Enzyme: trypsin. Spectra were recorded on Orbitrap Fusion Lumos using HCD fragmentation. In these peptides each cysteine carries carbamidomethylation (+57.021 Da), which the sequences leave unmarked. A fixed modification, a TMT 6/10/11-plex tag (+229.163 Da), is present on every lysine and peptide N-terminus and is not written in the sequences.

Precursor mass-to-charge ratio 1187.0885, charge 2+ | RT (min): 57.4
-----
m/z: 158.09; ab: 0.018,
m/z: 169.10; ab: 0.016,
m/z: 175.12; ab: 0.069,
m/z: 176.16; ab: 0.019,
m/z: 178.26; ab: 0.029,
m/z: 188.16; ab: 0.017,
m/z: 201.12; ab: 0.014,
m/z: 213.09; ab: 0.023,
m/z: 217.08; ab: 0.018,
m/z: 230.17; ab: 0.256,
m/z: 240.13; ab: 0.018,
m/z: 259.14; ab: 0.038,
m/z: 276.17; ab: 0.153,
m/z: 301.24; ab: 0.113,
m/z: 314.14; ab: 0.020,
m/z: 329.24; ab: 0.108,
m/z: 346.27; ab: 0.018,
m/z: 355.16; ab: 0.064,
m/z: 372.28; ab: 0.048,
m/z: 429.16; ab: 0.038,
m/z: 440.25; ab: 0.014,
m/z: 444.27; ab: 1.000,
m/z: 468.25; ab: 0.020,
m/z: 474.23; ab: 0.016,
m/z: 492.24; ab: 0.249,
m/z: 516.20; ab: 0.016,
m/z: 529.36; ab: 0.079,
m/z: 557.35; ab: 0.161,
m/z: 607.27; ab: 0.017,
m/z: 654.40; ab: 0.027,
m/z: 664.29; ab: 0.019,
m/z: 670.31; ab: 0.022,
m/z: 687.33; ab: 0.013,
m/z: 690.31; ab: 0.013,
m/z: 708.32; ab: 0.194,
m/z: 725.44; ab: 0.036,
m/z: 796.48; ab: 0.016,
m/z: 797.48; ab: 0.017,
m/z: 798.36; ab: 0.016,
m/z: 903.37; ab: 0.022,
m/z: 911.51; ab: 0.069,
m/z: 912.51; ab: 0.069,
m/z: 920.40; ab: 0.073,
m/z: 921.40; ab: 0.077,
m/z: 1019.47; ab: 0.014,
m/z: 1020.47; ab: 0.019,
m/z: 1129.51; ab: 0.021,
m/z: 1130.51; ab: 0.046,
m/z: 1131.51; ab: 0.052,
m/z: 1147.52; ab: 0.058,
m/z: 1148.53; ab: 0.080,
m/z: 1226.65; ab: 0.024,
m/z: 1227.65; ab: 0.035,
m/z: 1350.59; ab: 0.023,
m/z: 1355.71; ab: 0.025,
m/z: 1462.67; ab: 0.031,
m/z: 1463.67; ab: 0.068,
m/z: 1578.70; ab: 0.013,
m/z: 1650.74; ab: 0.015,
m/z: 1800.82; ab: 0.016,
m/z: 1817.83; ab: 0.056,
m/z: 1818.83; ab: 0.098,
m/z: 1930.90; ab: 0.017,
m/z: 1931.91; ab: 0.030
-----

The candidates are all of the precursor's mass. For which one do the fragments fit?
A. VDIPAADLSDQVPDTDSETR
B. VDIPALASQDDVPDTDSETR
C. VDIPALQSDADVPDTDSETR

Candidate A.

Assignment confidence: very strong, 99%
Matched peaks:
  175.12 y1
  276.17 y2
  492.24 y4
  607.27 y5
  708.32 y6
  920.40 y8
  1019.47 y9
  1147.52 y10
  1462.67 y13
  329.24 b1
  444.27 b2
  557.35 b3
  654.40 b4
  725.44 b5
  796.48 b6
  911.51 b7
  1226.65 b10
  158.09 y1-NH3
  259.14 y2-NH3
  474.23 y4-H2O
  690.31 y6-H2O
  903.37 y8-NH3
  1129.51 y10-H2O
  1130.51 y10-NH3
  301.24 a1
  529.36 a3
  169.10 PA internal
  201.12 LS internal
  213.09 PD internal
  217.08 DT internal
  240.13 PAA internal
  314.14 PDT internal
  355.16 PAAD internal
  429.16 PDTD internal
  468.25 PAADL internal
  516.20 PDTDS internal
  230.17 intact tag
  912.51 b7 iso1
  921.40 y8 iso1
  1131.51 y10-NH3 iso1
  1148.53 y10 iso1
  1227.65 b10 iso1